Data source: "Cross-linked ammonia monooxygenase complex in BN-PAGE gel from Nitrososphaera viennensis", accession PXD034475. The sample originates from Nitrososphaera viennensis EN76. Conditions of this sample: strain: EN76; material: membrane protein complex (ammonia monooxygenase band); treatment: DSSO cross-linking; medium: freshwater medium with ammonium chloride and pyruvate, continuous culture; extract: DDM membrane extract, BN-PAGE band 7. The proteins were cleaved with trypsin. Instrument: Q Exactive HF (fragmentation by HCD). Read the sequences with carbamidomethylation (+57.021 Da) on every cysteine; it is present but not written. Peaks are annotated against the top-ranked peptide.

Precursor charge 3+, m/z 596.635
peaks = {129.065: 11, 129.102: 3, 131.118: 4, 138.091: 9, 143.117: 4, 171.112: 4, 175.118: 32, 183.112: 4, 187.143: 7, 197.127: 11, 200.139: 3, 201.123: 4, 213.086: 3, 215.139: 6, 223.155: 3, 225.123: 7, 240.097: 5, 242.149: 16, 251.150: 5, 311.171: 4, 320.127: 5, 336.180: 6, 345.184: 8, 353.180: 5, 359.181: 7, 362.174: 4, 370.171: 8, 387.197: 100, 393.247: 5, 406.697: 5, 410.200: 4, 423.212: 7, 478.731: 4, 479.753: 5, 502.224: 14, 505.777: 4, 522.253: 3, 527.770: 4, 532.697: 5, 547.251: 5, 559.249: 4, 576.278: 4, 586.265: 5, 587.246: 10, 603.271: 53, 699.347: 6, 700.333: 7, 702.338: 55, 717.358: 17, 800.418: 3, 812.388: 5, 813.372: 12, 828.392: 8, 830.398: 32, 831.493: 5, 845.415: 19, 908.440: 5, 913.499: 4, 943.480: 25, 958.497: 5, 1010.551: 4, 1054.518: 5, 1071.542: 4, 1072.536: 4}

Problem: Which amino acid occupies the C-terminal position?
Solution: Arginine (R)

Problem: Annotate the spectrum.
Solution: y1+ (175.118), y3+ (387.197), y4+ (502.224), y5+ (603.271), y6+ (702.338), y7+ (830.398), y8+ (943.480), y9+ (1071.542), b2+ (215.139), b3+ (362.174), b5+ (547.251), b7+ (717.358), b8+ (845.415), b9+ (958.497), y3-NH3+ (370.171), y7-H2O+ (812.388), y7-NH3+ (813.372), y7-H2O++ (406.697), y9-NH3+ (1054.518), b2-H2O+ (197.127), b6-H2O+ (586.265), b6-NH3+ (587.246), b7-H2O+ (699.347), b7-NH3+ (700.333), b8-NH3+ (828.392), a2+ (187.143), internal GI-CO (143.117), internal GI (171.112), internal VT-H2O (183.112), internal VT (201.123), internal DP (213.086), internal IQ (242.149), internal TM(ox)A (320.127), y9+ 13C (1072.536)

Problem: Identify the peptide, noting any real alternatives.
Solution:
1. ITM(ox)ANGIQLQVTDPDR 0.99